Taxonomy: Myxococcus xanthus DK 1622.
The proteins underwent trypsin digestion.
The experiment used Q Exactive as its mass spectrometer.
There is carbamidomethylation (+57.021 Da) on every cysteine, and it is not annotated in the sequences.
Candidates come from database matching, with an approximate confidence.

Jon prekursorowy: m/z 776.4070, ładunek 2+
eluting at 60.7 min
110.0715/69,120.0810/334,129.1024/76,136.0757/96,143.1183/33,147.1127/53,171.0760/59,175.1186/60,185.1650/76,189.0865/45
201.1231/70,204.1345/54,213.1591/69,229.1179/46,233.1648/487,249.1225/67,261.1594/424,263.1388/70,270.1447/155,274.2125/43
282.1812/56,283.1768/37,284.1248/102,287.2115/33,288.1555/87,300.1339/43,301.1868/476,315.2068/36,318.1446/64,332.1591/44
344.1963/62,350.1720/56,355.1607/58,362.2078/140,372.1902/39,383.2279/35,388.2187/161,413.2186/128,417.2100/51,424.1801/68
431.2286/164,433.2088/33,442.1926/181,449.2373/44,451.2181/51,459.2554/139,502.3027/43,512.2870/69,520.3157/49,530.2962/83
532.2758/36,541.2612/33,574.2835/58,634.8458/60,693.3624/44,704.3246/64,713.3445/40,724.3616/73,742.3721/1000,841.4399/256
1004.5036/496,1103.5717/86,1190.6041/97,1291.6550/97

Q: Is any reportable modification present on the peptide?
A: No modification to report.

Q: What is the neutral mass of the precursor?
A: The calculation (m/z − 1.00728) × 2 returns 1550.799 Da.

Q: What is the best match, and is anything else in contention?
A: LFTSVYVPADASPGK (0.99)

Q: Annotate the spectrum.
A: 120.0810: immonium F | 129.1024: y1-H2O | 136.0757: immonium Y | 147.1127: y1 | 171.0760: int(TS-H2O) | 189.0865: int(TS) | 204.1345: y2 | 233.1648: a2 | 249.1225: int(FT) | 261.1594: b2 | 263.1388: int(VY) | 270.1447: int(TSV-H2O) | 283.1768: y3-H2O | 284.1248: int(PAD) | 288.1555: int(TSV) | 301.1868: y3 | 332.1591: int(SVY-H2O) | 344.1963: b3-H2O | 350.1720: int(SVY) | 355.1607: int(PADA) | 362.2078: b3 | 388.2187: y4 | 431.2286: b4-H2O | 442.1926: int(PADAS) | 449.2373: b4 | 451.2181: int(TSVY) | 459.2554: y5 | 530.2962: b5-H2O | 574.2835: y6 | 693.3624: b6-H2O | 724.3616: y8-H2O | 742.3721: y8 | 841.4399: y9 | 1004.5036: y10 | 1103.5717: y11 | 1190.6041: y12 | 1291.6550: y13